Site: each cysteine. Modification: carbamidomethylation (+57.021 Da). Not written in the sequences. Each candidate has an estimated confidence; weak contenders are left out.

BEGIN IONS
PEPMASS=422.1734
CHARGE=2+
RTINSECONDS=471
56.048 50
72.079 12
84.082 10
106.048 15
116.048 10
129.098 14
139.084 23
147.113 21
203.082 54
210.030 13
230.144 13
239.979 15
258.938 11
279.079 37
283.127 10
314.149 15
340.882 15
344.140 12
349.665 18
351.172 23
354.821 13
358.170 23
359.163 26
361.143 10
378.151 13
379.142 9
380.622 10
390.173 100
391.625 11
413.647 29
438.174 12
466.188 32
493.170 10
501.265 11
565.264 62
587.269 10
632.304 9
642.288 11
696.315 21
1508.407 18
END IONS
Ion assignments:
147.11 y1 +K
351.17 y3 +GM[Oxidation]
466.19 y4 +D
565.26 y5 +V
696.32 y6 +M
279.08 b2 +M[Oxidation]M
378.15 b3 +V
493.17 b4 +D
501.27 y5-CH4SO
632.30 y6-CH4SO
390.17 precursor-CH4SO++
72.08 imm V
84.08 imm K-NH3
Top candidate: M[Oxidation]MVDGM[Oxidation]K, moderate or MM[Oxidation]VDGM[Oxidation]K, very weak
Source protein: PHA granule-associated protein PhaP (phaP, I3R9Z2)
Protein positions: 39-45

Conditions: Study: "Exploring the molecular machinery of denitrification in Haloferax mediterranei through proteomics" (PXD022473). Organism: Haloferax mediterranei ATCC 33500. Recorded for this sample: strain: R-4 (ATCC 33500); material: membrane fraction (detergent micelles); genotype: wild type; treatment: anaerobic with 50 mM nitrate (denitrifying); time: 6 days anaerobic incubation; medium: 20% salt water with 0.5% yeast extract; extract: Triton X-100 solubilised membrane proteins; method: reversed-phase peptide LC, positive ESI QTOF, Auto MS/MS. The digestion used trypsin. Precursor fragmentation: CID.